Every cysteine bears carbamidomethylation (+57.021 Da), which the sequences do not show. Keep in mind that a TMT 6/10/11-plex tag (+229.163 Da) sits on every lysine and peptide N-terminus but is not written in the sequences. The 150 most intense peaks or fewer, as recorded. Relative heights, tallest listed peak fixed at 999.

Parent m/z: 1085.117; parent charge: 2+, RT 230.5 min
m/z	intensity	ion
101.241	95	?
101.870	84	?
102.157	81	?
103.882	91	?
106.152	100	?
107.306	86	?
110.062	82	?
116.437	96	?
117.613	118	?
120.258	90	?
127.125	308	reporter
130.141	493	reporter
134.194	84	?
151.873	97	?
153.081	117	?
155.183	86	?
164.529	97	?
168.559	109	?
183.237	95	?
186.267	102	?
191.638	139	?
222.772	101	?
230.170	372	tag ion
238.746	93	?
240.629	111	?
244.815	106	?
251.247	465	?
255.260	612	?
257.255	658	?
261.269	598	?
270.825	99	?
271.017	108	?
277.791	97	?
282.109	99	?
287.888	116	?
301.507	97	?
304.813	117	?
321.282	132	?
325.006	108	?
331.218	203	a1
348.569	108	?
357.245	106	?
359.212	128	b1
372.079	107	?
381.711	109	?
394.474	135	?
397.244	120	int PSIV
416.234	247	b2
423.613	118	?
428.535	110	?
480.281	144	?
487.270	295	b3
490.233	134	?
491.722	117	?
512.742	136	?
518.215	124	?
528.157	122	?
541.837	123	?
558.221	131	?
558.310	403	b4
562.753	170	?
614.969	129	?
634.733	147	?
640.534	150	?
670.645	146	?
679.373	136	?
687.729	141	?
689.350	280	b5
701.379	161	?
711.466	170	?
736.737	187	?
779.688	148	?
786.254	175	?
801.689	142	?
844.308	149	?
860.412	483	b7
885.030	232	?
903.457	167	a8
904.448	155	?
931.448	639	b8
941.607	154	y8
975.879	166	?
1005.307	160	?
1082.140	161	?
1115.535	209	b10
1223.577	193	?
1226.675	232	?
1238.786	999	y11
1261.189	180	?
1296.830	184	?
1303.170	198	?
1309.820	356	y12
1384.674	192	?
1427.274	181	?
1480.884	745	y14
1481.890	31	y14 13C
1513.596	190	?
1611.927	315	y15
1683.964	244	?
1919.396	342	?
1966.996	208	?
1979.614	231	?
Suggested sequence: EGAAMGNAPSIVTILNLIR
Confidence: 99%
PTMs: only the fixed ones | Matched intensity: 35% | Backbone bonds with an ion: 9 of 18 | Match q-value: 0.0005 | From protein: EF-hand domain-containing protein (MGAL_10B074860, A0A8B6GHU1) | Position in protein: 280-298 | Organism: Mytilus galloprovincialis | Neutral mass: 2168.219 Da | Stretches of unproven order: G6-N7, P9-S10, V12-R19

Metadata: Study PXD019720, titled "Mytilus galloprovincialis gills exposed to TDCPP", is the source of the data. Material from Mytilus galloprovincialis was analysed. Sample details: run type: fraction series; material: gills; mixed conditions: control, solvent control (acetone) and TDCPP 10 µg/L at 7 and 28 days; extract: high pH reversed-phase peptide fraction; fraction: fraction 8. Proteolytic enzyme: trypsin. Acquired on LTQ Orbitrap Elite.